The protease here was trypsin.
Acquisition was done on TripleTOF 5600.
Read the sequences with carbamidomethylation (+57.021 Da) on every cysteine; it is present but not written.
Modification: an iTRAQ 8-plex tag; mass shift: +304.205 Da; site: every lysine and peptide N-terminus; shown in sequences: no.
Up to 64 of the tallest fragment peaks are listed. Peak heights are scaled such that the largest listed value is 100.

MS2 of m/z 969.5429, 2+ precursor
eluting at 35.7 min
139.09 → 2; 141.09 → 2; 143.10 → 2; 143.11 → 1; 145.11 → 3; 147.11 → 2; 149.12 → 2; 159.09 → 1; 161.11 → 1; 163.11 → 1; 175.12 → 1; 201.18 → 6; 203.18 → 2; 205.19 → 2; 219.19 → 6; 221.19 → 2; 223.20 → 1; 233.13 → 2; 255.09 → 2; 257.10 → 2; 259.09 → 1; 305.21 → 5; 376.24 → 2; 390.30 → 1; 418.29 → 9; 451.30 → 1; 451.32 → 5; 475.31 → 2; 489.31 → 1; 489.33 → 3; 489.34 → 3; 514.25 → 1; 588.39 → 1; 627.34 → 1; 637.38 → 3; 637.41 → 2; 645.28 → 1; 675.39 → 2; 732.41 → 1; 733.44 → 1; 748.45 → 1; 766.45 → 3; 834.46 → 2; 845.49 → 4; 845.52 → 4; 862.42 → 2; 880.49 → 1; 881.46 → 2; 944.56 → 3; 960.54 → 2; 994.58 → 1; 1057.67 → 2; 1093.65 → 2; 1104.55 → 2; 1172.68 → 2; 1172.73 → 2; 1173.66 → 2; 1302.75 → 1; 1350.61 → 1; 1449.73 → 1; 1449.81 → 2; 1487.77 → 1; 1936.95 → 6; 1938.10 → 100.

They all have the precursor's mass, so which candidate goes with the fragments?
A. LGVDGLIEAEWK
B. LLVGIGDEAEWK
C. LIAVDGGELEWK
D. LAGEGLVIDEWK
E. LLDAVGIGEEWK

D fits best. Counting the matched b and y ions gives 7 for A, 5 for B, 5 for C, 13 for D and 5 for E.

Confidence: strong, 90%
Peak assignments: {"159.09": "immonium W", "305.21": "intact tag", "390.30": "a(1)", "418.29": "b(1)", "451.32": "y(1)", "489.33": "b(2)", "637.41": "y(2)", "675.39": "b(4)", "732.41": "b(5)", "766.45": "y(3)", "845.52": "b(6)", "881.46": "y(4)", "944.56": "b(7)", "960.54": "prec-H2O 2+", "1057.67": "b(8)", "1172.68": "b(9)", "1449.81": "y(10)", "1487.77": "b(11)", "1938.10": "prec"}